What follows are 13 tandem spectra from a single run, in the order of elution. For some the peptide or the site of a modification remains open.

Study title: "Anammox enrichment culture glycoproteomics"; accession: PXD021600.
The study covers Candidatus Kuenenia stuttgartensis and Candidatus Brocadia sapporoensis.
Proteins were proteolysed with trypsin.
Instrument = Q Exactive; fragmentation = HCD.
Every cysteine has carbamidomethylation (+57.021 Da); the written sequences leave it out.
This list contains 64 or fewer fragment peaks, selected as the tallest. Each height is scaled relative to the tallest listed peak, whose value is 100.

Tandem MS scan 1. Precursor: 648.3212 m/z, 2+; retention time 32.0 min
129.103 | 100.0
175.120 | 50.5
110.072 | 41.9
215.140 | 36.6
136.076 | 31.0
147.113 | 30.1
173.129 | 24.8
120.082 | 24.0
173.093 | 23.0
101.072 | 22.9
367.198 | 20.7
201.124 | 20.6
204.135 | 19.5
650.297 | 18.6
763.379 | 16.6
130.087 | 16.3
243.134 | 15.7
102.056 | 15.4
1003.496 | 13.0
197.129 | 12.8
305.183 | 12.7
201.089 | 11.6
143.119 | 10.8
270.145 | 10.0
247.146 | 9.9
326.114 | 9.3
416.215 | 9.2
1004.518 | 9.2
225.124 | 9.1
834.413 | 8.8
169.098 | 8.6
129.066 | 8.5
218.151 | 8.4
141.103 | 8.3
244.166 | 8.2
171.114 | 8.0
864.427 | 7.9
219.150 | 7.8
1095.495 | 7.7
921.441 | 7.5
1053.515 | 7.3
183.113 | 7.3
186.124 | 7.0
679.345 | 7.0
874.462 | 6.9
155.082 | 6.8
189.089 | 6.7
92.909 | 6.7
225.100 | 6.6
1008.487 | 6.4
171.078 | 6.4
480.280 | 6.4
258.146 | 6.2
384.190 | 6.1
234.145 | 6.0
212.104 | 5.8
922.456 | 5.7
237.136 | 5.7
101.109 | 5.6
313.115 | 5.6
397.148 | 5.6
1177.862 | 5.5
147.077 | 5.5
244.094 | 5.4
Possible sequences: no confident match

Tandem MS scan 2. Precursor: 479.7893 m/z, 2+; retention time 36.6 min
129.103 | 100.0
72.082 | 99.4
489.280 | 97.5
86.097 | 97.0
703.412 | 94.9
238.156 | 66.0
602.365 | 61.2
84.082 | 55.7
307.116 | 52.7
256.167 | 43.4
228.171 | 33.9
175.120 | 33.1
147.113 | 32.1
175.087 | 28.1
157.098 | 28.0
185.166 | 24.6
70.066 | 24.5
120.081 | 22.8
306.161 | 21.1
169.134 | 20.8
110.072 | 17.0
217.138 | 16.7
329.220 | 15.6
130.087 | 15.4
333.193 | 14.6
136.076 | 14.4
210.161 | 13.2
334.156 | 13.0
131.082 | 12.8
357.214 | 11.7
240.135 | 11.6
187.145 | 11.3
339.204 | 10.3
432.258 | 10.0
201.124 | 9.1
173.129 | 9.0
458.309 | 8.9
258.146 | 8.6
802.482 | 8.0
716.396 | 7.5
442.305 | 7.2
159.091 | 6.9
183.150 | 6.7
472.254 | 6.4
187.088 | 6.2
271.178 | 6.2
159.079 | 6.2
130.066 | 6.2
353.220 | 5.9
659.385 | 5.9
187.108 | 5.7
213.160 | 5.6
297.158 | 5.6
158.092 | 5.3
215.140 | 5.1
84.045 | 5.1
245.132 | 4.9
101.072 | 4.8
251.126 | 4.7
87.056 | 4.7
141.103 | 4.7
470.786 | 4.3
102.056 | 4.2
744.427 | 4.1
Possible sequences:
1. [+27.9949]-KVTLGGSIR	weak
2. K[+27.9949]VTLGGSIR	weak
Localization is not certain.
Peak identities, assuming the first: 175.120 -> y(1) | 432.258 -> y(4) | 489.280 -> y(5) | 602.365 -> y(6) | 703.412 -> y(7) | 802.482 -> y(8) | 157.098 -> b(1) | 256.167 -> b(2) | 357.214 -> b(3) | 158.092 -> y(1)-NH3 | 271.178 -> y(2)-NH3 | 472.254 -> y(5)-NH3 | 238.156 -> b(2)-H2O | 339.204 -> b(3)-H2O | 129.103 -> a(1) | 228.171 -> a(2) | 329.220 -> a(3) | 470.786 -> p-H2O²⁺ | 173.129 -> int VT-CO | 187.145 -> int TL-CO | 201.124 -> int VT | 215.140 -> int TL | 240.135 -> int GSI-H2O | 258.146 -> int GSI | 72.082 -> V immonium | 84.082 -> K-NH3 immonium | 86.097 -> L/I immonium

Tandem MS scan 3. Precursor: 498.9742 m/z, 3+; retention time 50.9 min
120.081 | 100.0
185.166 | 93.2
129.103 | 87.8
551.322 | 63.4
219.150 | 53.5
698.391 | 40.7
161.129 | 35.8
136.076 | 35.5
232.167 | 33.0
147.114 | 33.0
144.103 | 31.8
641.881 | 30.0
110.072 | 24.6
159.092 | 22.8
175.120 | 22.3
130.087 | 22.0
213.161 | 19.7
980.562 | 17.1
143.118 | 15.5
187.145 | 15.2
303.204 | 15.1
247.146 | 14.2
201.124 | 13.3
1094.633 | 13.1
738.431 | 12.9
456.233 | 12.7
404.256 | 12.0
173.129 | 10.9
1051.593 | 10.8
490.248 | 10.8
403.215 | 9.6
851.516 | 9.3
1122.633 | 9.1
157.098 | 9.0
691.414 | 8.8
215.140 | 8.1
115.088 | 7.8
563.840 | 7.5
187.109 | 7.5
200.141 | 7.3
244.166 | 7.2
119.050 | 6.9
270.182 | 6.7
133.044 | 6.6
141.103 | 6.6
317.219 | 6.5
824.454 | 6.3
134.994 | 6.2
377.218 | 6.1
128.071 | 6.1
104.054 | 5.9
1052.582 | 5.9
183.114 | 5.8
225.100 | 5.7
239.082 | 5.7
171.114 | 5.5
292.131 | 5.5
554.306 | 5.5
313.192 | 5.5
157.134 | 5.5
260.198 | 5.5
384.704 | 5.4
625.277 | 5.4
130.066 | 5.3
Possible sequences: no peptide assigned

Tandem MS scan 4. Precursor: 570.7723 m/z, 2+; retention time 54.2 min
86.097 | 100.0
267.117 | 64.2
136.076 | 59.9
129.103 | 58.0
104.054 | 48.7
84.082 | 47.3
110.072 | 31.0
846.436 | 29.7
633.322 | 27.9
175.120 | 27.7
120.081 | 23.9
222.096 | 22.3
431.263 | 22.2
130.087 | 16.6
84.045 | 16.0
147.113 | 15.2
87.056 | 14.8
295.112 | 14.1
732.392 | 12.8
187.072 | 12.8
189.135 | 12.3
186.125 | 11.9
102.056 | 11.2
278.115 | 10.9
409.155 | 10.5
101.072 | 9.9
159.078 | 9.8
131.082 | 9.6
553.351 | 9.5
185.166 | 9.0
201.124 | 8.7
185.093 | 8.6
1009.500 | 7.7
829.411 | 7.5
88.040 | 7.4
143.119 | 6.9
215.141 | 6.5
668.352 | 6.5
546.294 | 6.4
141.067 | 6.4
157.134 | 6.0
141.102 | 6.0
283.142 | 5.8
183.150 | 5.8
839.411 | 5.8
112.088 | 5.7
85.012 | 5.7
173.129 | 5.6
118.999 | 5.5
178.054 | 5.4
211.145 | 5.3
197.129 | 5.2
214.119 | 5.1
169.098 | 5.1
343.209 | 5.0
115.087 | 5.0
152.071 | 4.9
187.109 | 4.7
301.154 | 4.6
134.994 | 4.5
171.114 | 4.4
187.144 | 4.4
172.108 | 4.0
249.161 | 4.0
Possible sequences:
1. MYNVSDIER[+14.0157]	weak
2. MYNVSDIE[+14.0157]R	weak
Localization is not certain.
Peak identities, assuming the first: 189.135 -> y(1) | 431.263 -> y(3) | 546.294 -> y(4) | 633.322 -> y(5) | 732.392 -> y(6) | 846.436 -> y(7) | 1009.500 -> y(8) | 295.112 -> b(2) | 409.155 -> b(3) | 172.108 -> y(1)-NH3 | 301.154 -> y(2)-NH3 | 829.411 -> y(7)-NH3 | 267.117 -> a(2) | 169.098 -> int VS-H2O | 186.125 -> int NV-CO | 187.109 -> int VS | 214.119 -> int NV | 278.115 -> int YN | 84.045 -> E-H2O immonium | 86.097 -> L/I immonium | 87.056 -> N immonium | 88.040 -> D immonium | 102.056 -> E immonium | 104.054 -> M immonium | 136.076 -> Y immonium

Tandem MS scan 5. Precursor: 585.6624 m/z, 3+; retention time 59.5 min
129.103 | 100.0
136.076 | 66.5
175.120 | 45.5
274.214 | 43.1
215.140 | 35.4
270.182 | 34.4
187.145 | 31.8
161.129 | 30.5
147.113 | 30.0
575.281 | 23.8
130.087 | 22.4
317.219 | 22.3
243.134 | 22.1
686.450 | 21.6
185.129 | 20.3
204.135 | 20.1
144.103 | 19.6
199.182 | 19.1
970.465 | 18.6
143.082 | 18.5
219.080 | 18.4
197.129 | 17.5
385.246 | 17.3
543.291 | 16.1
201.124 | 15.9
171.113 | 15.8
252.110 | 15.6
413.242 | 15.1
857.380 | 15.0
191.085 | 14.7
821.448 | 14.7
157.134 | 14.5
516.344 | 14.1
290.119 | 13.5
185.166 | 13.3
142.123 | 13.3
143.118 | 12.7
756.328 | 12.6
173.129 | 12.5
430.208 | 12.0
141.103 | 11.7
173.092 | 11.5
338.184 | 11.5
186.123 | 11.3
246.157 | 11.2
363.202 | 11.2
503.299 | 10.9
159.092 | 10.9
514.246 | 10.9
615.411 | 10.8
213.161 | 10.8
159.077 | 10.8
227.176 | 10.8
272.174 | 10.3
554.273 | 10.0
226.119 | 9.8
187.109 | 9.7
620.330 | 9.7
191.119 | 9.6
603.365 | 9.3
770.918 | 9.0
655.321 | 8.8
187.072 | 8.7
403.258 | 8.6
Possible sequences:
1. ITGRDPQSDVAVIEIK[+14.0157]	very weak
2. ITGRDPQSDVAVIE[+14.0157]IK	very weak
Localization is not certain.
Peak identities, assuming the first: 161.129 -> y(1) | 274.214 -> y(2) | 403.258 -> y(3) | 516.344 -> y(4) | 615.411 -> y(5) | 686.450 -> y(6) | 770.918 -> y(14)²⁺ | 821.448 -> y(15)²⁺ | 215.140 -> b(2) | 543.291 -> b(5) | 970.465 -> b(9) | 620.330 -> b(12)²⁺ | 143.118 -> y(1)-H2O | 144.103 -> y(1)-NH3 | 385.246 -> y(3)-H2O | 197.129 -> b(2)-H2O | 187.145 -> a(2) | 270.182 -> int VAV | 413.242 -> int AVIE | 430.208 -> int TGRD

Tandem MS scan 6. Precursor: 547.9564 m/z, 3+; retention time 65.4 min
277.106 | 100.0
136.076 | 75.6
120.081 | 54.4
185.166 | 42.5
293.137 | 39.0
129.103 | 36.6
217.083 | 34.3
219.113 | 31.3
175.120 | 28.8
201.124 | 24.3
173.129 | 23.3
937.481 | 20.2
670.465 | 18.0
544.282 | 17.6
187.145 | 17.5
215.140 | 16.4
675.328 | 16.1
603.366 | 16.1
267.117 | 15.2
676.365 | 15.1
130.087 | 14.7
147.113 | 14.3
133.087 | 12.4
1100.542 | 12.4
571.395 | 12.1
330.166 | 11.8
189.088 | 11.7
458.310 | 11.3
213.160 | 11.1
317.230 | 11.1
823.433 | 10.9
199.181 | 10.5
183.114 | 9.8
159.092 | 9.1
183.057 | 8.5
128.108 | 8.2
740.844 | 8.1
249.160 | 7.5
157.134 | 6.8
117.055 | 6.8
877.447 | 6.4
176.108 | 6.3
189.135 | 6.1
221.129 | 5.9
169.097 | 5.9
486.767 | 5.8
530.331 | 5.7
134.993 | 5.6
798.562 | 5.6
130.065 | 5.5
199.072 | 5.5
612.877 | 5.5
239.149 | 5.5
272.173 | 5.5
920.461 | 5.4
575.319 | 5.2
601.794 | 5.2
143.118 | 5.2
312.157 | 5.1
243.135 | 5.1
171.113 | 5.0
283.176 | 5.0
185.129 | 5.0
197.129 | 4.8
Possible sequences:
1. VLSELYNFTEEK[+14.0157]R	weak
2. VLSELYNFTEEKR[+14.0157]	very weak
3. VLSELYNFTE[+14.0157]EKR	very weak
4. VLSELYNFTEE[+14.0157]KR	very weak
Localization is not certain.
Peak identities, assuming the first: 175.120 -> y(1) | 317.230 -> y(2) | 575.319 -> y(4) | 676.365 -> y(5) | 823.433 -> y(6) | 937.481 -> y(7) | 1100.542 -> y(8) | 213.160 -> b(2) | 185.166 -> a(2) | 312.157 -> int LSE-H2O | 330.166 -> int LSE | 120.081 -> F immonium | 136.076 -> Y immonium

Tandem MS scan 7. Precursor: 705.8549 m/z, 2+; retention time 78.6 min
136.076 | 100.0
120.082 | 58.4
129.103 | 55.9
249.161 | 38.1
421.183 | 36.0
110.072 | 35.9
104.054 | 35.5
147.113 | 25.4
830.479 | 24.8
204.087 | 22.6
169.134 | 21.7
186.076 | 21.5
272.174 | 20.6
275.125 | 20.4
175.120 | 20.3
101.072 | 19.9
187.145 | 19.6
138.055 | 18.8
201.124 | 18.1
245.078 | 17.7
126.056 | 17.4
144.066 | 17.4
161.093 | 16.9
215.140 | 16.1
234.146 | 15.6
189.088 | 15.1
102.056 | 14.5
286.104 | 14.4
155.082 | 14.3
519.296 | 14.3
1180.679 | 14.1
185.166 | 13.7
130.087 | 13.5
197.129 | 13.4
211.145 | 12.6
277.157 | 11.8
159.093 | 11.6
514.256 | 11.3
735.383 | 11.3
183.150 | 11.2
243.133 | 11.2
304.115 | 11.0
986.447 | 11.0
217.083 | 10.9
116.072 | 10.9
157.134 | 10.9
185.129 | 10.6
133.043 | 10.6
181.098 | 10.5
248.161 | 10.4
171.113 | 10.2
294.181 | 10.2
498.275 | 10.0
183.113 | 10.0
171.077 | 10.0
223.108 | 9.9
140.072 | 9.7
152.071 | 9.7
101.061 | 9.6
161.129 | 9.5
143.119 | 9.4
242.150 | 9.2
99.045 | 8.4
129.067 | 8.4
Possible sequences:
1. TSDEFPTIWVSK picked at isotope +1	very strong
PTMs: none; Calculated mass: 1408.6874 Da; Order not shown by the fragments: T1-S2, E4-F5, P6-I8, W9-V10
Peak identities: 147.113 -> y(1) | 234.146 -> y(2) | 519.296 -> y(4) | 830.479 -> y(7) | 189.088 -> b(2) | 304.115 -> b(3) | 129.103 -> y(1)-H2O | 130.087 -> y(1)-NH3 | 171.077 -> b(2)-H2O | 286.104 -> b(3)-H2O | 161.093 -> a(2) | 498.275 -> int PTIW | 102.056 -> E immonium | 120.082 -> F immonium | 159.093 -> W immonium

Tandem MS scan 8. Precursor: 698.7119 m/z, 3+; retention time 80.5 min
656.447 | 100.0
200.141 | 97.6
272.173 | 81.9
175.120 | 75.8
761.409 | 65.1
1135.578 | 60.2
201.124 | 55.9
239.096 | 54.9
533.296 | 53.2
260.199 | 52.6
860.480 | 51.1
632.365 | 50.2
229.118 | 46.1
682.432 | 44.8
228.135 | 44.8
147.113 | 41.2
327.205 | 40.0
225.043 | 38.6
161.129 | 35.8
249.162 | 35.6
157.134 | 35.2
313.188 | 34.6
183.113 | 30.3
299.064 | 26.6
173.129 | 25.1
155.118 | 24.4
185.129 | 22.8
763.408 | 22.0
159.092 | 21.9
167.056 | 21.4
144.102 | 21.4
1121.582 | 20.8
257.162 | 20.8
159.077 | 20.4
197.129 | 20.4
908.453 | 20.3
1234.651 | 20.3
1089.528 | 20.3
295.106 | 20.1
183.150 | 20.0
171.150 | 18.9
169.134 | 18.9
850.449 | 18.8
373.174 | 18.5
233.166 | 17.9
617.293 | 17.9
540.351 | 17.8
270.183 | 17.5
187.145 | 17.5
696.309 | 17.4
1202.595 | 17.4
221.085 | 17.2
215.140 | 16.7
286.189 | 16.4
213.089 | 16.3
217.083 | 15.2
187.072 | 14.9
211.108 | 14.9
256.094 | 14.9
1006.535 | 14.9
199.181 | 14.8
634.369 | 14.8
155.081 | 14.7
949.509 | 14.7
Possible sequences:
1. NLVLGHESVGEVVEVGSEVK[+14.0157]	moderate
2. NLVLGHESVGEVVEVGSE[+14.0157]VK	very weak
Localization is not certain.
Peak identities, assuming the first: 161.129 -> y(1) | 260.199 -> y(2) | 533.296 -> y(5) | 632.365 -> y(6) | 761.409 -> y(7) | 860.480 -> y(8) | 228.135 -> b(2) | 327.205 -> b(3) | 634.369 -> b(6) | 763.408 -> b(7) | 850.449 -> b(8) | 949.509 -> b(9) | 1006.535 -> b(10) | 1135.578 -> b(11) | 1234.651 -> b(12) | 144.102 -> y(1)-NH3 | 211.108 -> b(2)-NH3 | 200.141 -> a(2) | 270.183 -> int VLG | 373.174 -> int ESVG

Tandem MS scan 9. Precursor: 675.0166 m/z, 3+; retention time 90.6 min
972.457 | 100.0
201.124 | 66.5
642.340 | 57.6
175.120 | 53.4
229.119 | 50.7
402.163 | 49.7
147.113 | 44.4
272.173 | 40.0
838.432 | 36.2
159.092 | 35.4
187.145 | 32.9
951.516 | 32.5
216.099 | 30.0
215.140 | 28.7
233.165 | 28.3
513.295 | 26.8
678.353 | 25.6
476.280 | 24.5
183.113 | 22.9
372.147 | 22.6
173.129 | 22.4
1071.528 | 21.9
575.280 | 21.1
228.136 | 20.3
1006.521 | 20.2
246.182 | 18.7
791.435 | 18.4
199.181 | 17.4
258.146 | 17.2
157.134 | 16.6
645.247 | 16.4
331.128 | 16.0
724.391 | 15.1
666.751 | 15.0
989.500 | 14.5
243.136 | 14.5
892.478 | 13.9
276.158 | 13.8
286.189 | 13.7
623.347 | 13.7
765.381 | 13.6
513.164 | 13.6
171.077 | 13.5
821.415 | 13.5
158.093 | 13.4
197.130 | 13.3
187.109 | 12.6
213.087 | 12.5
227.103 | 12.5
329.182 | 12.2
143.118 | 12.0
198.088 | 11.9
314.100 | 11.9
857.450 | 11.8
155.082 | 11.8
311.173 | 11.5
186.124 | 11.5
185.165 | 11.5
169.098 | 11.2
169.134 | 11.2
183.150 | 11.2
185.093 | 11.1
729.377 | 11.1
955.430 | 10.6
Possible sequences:
1. RGWLESQDVINTFSLEK picked at isotope +1	very strong
PTMs: none; Calculated mass: 2021.0218 Da; Order not shown by the fragments: R1-L4, Q7-D8, S14-L15
Peak identities: 147.113 -> y(1) | 276.158 -> y(2) | 476.280 -> y(4) | 623.347 -> y(5) | 724.391 -> y(6) | 838.432 -> y(7) | 951.516 -> y(8) | 513.295 -> b(4) | 642.340 -> b(5) | 729.377 -> b(6) | 972.457 -> b(8) | 1071.528 -> b(9) | 258.146 -> y(2)-H2O | 821.415 -> y(7)-NH3 | 955.430 -> b(8)-NH3 | 765.381 -> b(13)-NH3²⁺ | 311.173 -> int INT-H2O | 329.182 -> int INT | 331.128 -> int SQD | 159.092 -> W immonium

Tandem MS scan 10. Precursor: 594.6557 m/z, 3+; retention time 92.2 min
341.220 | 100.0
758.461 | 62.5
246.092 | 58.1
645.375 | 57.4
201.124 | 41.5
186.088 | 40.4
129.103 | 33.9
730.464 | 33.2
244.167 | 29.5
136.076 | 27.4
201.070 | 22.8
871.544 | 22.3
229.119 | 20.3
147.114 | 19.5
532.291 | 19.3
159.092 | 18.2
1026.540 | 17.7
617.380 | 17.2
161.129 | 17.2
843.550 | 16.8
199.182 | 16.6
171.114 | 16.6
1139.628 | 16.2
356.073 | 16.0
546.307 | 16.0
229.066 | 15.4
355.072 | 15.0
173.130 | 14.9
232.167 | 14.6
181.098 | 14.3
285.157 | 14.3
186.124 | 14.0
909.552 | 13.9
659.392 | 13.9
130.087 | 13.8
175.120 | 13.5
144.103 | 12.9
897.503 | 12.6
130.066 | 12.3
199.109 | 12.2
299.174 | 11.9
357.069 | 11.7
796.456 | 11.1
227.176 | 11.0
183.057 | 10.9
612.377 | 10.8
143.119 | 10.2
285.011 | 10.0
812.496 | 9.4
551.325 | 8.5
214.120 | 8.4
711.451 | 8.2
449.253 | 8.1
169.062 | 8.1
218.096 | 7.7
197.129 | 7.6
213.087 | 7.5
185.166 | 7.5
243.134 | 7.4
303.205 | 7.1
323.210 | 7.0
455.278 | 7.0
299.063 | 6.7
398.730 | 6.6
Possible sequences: not identified

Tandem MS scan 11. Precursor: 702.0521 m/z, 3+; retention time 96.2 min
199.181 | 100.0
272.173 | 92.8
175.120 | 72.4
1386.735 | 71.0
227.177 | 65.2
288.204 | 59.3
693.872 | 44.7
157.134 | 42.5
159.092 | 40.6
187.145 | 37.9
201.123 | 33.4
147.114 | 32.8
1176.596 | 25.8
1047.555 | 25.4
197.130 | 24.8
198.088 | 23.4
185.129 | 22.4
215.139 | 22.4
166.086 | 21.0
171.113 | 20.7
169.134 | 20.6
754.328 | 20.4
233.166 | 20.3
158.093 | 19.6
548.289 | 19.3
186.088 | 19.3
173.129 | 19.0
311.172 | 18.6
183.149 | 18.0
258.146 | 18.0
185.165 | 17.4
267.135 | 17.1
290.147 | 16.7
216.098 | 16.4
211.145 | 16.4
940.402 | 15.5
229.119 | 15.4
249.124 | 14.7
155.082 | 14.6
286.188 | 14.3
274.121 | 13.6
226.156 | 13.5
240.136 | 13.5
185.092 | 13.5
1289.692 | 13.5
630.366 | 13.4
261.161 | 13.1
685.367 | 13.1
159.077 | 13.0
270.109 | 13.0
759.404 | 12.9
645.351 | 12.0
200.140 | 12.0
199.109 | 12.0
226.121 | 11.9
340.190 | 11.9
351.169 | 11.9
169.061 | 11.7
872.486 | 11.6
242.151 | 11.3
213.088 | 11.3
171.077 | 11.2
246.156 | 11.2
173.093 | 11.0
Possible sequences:
1. ILIGSAYPLEEELKME[+14.0157]VR	very weak
Peak identities: 175.120 -> y(1) | 548.289 -> y(4) | 1047.555 -> y(8) | 1176.596 -> y(9) | 1289.692 -> y(10) | 645.351 -> y(10)²⁺ | 1386.735 -> y(11) | 693.872 -> y(11)²⁺ | 227.177 -> b(2) | 158.093 -> y(1)-NH3 | 199.181 -> a(2) | 198.088 -> int GSA-H2O | 216.098 -> int GSA | 240.136 -> int IGS-H2O | 258.146 -> int IGS | 340.190 -> int PLE

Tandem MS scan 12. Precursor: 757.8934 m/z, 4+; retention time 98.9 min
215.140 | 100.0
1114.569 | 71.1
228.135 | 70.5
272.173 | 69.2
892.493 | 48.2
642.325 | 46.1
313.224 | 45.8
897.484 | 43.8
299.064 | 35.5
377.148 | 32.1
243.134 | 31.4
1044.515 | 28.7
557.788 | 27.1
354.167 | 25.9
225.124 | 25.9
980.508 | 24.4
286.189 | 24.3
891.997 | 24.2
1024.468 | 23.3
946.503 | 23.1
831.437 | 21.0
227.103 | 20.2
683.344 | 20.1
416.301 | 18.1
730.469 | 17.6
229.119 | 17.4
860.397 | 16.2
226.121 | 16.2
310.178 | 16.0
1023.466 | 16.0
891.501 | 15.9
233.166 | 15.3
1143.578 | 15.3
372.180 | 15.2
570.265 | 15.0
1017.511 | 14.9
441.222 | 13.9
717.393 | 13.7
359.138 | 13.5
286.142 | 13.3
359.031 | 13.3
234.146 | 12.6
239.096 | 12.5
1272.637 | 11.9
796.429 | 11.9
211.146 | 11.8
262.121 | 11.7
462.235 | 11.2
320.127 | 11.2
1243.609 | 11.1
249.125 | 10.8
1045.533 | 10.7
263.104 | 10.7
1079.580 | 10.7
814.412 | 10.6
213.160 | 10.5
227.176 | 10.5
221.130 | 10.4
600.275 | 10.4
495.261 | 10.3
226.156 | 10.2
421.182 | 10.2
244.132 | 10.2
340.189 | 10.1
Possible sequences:
1. IGGIPELVKDNETGLTFEPWNADDLKR picked at isotope +1	moderate
2. IGGIPELVKDN[+0.9840]ETGLTFEPWNADDLKR	very weak
Either deamidation, or the instrument picked a heavier isotope.
Peak identities, assuming the first: 416.301 -> y(3) | 717.393 -> y(6) | 831.437 -> y(7) | 1017.511 -> y(8) | 1114.569 -> y(9) | 557.788 -> y(9)²⁺ | 1243.609 -> y(10) | 228.135 -> b(3) | 286.189 -> y(2)-NH3 | 814.412 -> y(7)-NH3 | 340.189 -> int IPE

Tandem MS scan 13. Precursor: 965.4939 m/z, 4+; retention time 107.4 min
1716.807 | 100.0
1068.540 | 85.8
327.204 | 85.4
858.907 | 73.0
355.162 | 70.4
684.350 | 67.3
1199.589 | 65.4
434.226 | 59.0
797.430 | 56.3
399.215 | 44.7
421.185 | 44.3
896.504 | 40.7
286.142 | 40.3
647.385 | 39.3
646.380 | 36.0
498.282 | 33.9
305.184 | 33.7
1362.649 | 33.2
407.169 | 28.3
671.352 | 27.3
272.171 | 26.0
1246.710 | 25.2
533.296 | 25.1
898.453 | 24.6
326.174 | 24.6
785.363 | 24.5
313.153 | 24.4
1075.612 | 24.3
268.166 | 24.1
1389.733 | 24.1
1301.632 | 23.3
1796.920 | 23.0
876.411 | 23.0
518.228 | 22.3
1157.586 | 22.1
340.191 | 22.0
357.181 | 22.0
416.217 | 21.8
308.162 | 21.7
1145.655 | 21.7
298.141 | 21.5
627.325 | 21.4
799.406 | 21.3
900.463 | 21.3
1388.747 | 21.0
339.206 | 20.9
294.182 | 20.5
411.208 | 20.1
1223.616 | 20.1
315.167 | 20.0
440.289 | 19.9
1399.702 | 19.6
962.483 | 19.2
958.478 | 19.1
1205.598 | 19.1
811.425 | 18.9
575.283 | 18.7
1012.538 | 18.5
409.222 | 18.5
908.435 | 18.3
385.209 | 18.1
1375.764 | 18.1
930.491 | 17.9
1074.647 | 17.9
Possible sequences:
1. GVEMANSILLEPIMSIEITVPEQYMGDVIGEVHSR picked at isotope +2	strong
PTMs: none; Calculated mass: 3855.9097 Da; Order not shown by the fragments: G1-E3, M4-E11, P12-T19, P21-Q23, G26-D27, H33-R35
Peak identities: 399.215 -> y(3) | 498.282 -> y(4) | 627.325 -> y(5) | 684.350 -> y(6) | 797.430 -> y(7) | 896.504 -> y(8) | 1068.540 -> y(10) | 1199.589 -> y(11) | 1362.649 -> y(12) | 1716.807 -> y(15) | 858.907 -> y(15)²⁺ | 908.435 -> y(16)²⁺ | 286.142 -> b(3) | 1157.586 -> b(11) | 785.363 -> b(8)-NH3 | 308.162 -> int VPE-H2O | 315.167 -> int NSI | 326.174 -> int VPE | 340.191 -> int LEP | 355.162 -> int PEQ | 385.209 -> int GDVI | 518.228 -> int PEQY